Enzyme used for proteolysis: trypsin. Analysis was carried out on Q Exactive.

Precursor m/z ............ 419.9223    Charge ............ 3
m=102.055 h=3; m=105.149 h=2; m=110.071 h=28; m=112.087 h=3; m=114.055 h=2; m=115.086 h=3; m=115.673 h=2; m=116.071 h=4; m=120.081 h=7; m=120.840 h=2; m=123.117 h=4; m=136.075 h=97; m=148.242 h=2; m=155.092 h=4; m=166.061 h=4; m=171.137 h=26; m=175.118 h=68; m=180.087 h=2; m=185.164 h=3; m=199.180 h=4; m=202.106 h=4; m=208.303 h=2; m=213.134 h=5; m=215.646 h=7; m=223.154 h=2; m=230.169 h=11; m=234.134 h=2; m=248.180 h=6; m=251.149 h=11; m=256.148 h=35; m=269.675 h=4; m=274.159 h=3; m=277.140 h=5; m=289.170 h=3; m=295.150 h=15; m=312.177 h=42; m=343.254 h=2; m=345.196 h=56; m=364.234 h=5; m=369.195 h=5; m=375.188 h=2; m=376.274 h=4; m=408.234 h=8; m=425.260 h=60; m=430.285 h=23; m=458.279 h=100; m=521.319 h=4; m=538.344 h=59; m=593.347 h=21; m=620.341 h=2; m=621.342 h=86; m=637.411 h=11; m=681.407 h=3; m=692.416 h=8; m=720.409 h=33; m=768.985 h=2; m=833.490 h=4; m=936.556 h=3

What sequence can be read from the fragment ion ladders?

In neutral form, the 3+ precursor at m/z 419.9223 has a mass of 1256.745 Da.

y ions in order from the C-terminus, measured from water plus a proton (19.018):
y1 175.118: +156.100 = R
y2 312.177: +137.059 = H
y3 425.260: +113.083 = L/I
y4 538.344: +113.084 = L/I
y5 637.411: +99.067 = V
Going from the last y ion to the whole peptide (MH+): 620.34 = an open gap

For the b series, read from the N-terminus and start from a proton (1.007):
b1 345.196: +344.189 = D with the terminal +229.16
b2 458.279: +113.083 = L/I
b3 621.342: +163.063 = Y
b4 720.409: +99.067 = V
b5 833.490: +113.081 = L/I
The whole peptide (MH+ - H2O) lies 406.25 above the last b ion, matching an open gap

The assignment is (tmt)-DIYVLLHR, and calculation gives its mass as 1256.744 Da. These steps cannot tell L from I.

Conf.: secure
Fragment annotation: Imm-H 110.071, Imm-R-NH3 112.087, Imm-Y 136.075, y1 175.118, y3++ 213.134, internal-LH-CO 223.154, cleaved tag 230.169, internal-LH 251.149, y4++ 269.675, y2-NH3 295.150, y2 312.177, b1 345.196, internal-LLH 364.234, y3-NH3 408.234, y3 425.260, a2 430.285, b2 458.279, y4-NH3 521.319, y4 538.344, a3 593.347, b3 621.342, y5 637.411, a4 692.416, b4 720.409, b5 833.490